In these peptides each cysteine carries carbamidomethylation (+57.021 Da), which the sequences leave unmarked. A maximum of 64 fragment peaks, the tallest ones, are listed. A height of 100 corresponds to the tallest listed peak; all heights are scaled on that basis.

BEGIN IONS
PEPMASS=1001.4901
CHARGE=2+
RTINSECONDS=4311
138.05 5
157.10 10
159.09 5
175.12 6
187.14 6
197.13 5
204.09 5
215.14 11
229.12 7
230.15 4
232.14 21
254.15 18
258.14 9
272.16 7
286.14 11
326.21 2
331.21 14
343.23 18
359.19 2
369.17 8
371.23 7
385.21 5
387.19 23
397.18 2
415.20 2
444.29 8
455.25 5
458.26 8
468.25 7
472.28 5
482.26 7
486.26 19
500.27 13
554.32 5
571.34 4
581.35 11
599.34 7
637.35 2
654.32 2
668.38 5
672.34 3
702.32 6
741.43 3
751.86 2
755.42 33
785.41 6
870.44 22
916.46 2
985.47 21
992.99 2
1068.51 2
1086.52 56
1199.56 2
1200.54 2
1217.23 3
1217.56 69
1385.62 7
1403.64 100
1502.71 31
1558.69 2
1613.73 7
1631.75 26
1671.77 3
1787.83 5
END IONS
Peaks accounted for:
175.12: y1 +R
232.14: y2 +G
331.21: y3 +V
444.29: y4 +L
581.35: y5 +H
668.38: y6 +S
755.42: y7 +S
870.44: y8 +D
985.47: y9 +D
1086.52: y10 +T
1217.56: y11 +M
1403.64: y12 +W
702.32: y12²⁺
1502.71: y13 +V
751.86: y13²⁺
1631.75: y14 +E
1787.83: y16 +GV
215.14: b2 +IT
272.16: b3 +G
371.23: b4 +V
500.27: b5 +E
599.34: b6 +V
916.46: b8 +WM
1558.69: b14
1671.77: b15 +L
1068.51: y10-H2O
1199.56: y11-H2O
1200.54: y11-NH3
1385.62: y12-H2O
1613.73: y14-H2O
197.13: b2-H2O
254.15: b3-H2O
482.26: b5-H2O
187.14: a2
343.23: a4
472.28: a5
571.34: a6
157.10: GV internal
229.12: VE internal
258.14: TGV internal
385.21: GVEV internal
387.19: TGVE internal
397.18: EVW-H2O internal
415.20: EVW internal
159.09: W immonium
Peptide candidates:
- ITGVEVWMTDDSSHLVGR, near certain, 99%
PTMs: none; Molecular formula: C86H136N24O29S; Theoretical neutral mass: 2000.9626 Da; Explained intensity: 87%; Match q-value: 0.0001; Precursor neutral mass: 2000.966 Da; Order not fixed by the main ion series: I1-T2

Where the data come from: This one is from Dreissena polymorpha. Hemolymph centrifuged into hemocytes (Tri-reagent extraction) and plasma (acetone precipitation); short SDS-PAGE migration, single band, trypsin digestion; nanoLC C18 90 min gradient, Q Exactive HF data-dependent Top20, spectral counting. The protein sample was treated with trypsin for digestion. Instrument = Q Exactive HF.